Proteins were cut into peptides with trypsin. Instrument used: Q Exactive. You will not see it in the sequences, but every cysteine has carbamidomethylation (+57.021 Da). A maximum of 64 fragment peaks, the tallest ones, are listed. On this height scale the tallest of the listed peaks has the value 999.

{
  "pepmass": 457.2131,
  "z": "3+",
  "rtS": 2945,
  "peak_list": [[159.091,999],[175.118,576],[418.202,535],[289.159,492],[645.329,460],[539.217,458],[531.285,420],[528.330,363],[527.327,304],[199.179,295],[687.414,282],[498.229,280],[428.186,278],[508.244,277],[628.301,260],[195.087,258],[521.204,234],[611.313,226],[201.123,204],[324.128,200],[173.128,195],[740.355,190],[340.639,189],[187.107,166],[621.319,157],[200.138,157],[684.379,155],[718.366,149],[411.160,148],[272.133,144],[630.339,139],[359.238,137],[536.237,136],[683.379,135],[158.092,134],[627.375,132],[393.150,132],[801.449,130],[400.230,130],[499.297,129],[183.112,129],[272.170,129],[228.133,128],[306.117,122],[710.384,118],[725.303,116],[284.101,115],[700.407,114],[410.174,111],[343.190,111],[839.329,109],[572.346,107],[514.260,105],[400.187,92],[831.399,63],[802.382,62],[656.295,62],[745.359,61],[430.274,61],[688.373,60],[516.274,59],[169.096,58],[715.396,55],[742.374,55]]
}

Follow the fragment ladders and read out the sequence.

In neutral form, the 3+ precursor at m/z 457.2131 has a mass of 1368.617 Da.

y-ion series, C-terminus onward, starting at 19.018 (water plus a proton):
y1 175.118: +156.100 = R
y2 289.159: +114.041 = N
y3 418.202: +129.043 = E
y4 531.285: +113.083 = L/I
y5 645.329: +114.044 = N
y6 831.399: +186.070 = W
From the final y ion to the whole peptide (MH+): 538.23 = a gap, not read here

The b-ion series, read from the N-terminus, with a start of 1.007 (one proton):
b2 195.087: +194.080 = tentatively G + H, order unknown
b3 324.128: +129.041 = E
b4 411.160: +87.032 = S
b5 539.217: +128.057 = Q
b6 725.303: +186.086 = W
b7 839.329: +114.026 = N

Reading, N- to C-terminus: [194.080 Da]ESQWNLENR (unresolved stretches are given as masses). Each L may be isoleucine.

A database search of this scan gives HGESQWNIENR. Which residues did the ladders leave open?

194.080: HG, 194.080 by calculation
The whole peptide comes to 1368.617 Da, against 1368.617 measured.

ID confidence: 0.99
Labelled peaks:
158.092	y_1-NH3
159.091	W immonium
175.118	y_1
195.087	b_2
200.138	NI-CO internal
228.133	NI internal
272.133	y_2-NH3
289.159	y_2
306.117	b_3-H2O
324.128	b_3
393.150	b_4-H2O
400.187	y_3-H2O
411.160	b_4
418.202	y_3
514.260	y_4-NH3
521.204	b_5-H2O
531.285	y_4
539.217	b_5
628.301	y_5-NH3
645.329	y_5
725.303	b_6
831.399	y_6
839.329	b_7